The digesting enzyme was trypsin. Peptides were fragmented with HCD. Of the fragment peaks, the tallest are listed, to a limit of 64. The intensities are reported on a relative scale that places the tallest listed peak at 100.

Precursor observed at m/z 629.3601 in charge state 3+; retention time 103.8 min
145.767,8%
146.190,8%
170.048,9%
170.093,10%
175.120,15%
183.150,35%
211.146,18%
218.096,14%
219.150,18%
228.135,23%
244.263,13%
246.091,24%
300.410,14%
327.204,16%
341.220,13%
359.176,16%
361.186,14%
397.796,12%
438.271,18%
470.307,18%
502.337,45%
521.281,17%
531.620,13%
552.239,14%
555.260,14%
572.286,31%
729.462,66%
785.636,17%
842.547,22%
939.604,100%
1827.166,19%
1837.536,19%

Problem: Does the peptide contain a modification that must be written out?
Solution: Modifications to report: none.

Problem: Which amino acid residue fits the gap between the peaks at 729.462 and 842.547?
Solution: The residue matching the gap of 113.085 is leucine or isoleucine (L/I), residue mass 113.084.

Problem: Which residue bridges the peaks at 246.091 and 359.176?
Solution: Gap of 113.085 observed, consistent with residue mass 113.084 for leucine or isoleucine (L/I).

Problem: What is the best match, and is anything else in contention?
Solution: NMINVFVEPIVQLITR
How sure: 0.99

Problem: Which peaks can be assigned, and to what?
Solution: 175.12 (y1), 183.15 (internal PI-CO), 211.15 (internal PI), 218.10 (a2), 228.14 (internal IN), 246.09 (b2), 327.20 (internal INV), 341.22 (internal IVQ), 359.18 (b3), 361.19 (internal NVF), 438.27 (internal PIVQ), 470.31 (y8 2+), 502.34 (y4), 555.26 (b5-NH3), 572.29 (b5), 729.46 (y6), 842.55 (y7), 939.60 (y8)

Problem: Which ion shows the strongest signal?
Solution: The ion y8 gives the peak at m/z 939.604; it corresponds to the last 8 residues (PIVQLITR), charge 1+.

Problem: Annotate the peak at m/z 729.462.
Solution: m/z 729.462 is assigned as y6, that is, the last 6 residues (VQLITR), charge 1+.

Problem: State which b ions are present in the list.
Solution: b2, b3 and b5.